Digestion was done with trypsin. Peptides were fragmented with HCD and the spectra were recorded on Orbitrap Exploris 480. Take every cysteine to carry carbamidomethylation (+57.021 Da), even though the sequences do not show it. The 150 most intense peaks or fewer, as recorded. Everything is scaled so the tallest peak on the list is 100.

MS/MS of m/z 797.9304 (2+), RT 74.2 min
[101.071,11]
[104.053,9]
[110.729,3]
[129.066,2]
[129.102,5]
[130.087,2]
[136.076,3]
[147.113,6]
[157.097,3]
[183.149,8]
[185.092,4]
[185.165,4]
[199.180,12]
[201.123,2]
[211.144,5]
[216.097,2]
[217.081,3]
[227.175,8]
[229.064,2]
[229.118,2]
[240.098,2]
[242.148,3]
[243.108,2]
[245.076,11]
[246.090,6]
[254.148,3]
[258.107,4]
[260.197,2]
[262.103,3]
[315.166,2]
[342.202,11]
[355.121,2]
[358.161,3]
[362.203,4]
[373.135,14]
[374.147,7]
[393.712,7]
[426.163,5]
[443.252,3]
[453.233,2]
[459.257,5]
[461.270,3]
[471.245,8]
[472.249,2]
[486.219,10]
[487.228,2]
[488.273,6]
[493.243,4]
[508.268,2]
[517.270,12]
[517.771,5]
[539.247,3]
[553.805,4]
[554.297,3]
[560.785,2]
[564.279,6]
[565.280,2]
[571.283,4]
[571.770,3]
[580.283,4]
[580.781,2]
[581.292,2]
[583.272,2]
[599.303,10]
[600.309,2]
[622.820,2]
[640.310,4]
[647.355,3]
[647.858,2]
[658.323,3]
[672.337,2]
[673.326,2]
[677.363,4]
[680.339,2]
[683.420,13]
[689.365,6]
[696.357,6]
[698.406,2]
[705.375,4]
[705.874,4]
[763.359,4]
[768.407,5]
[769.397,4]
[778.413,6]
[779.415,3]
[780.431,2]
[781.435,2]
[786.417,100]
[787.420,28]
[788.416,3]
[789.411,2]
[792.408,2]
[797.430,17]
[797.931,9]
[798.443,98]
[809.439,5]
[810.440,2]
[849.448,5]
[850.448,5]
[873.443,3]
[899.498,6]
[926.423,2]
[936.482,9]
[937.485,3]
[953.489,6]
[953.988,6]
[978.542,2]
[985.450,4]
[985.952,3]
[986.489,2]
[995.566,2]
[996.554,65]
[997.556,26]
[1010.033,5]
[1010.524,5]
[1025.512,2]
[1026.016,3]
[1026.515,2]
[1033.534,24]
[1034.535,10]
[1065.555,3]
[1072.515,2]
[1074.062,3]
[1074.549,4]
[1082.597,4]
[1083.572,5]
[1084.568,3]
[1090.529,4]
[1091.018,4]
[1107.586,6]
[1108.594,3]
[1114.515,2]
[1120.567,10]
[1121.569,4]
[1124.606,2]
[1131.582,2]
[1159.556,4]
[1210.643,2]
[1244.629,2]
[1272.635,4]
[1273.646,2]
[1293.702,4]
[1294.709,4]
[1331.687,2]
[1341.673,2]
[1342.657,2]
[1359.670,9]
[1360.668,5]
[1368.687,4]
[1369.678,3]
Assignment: LLDEQPIPPMTNVK
Confidence in the match: secure
PTMs: none
Chemical formula: C71H119N17O22S
Monoisotopic mass: 1593.8436 Da
Precursor error: +1.6 ppm
Intensity explained: 48%
Measured neutral mass: 1593.846 Da
Fragment assignments: immonium Q (101.071), immonium M (104.053), y1-H2O (129.102), y1-NH3 (130.087), y1 (147.113), int. PI-CO (183.149), a2 (199.180), int. LD-CO (201.123), int. PI (211.144), int. TN (216.097), int. DE-CO (217.081), b2 (227.175), int. LD (229.118), int. EQ-H2O (240.098), int. DE (245.076), int. EQ (258.107), int. TNV (315.166), b3 (342.202), int. LDE (358.161), int. DEQ (373.135), y7++ (393.712), a4 (443.252), b4-H2O (453.233), y4 (461.270), b4 (471.245), b4 isotope (472.249), int. LDEQ (486.219), y10-H2O++ (553.805), y10-NH3++ (554.297), b5 (599.303), b5 isotope (600.309), int. PPMTNV (640.310), y6-NH3 (672.337), y6 (689.365), b6 (696.357), y7-H2O (768.407), y7-NH3 (769.397), y7 (786.417), y7 isotope (787.420), y7 2nd isotope (788.416), b7-NH3 (792.408), p++ (797.931), b7 (809.439), b7 isotope (810.440), y8 (899.498), y9-H2O (978.542), y9 (996.554), y9 isotope (997.556), y10-NH3 (1107.586), y10-NH3 isotope (1108.594), y10 (1124.606), y12 (1368.687)
Likely interfering peptide: MNQLSDRLNSLSPSATLAMSQK, 3+, precursor 798.07. Ions: b2 (246.090), y3 (362.203), b3 (374.147), y4 (493.243), y5 (564.279), y6 (677.363), y7 (778.413), y8 (849.448), y9 (936.482), y10 (1033.534), b9 (1072.515), y11 (1120.567), b10 (1159.556), b11 (1272.635), b12 (1359.670)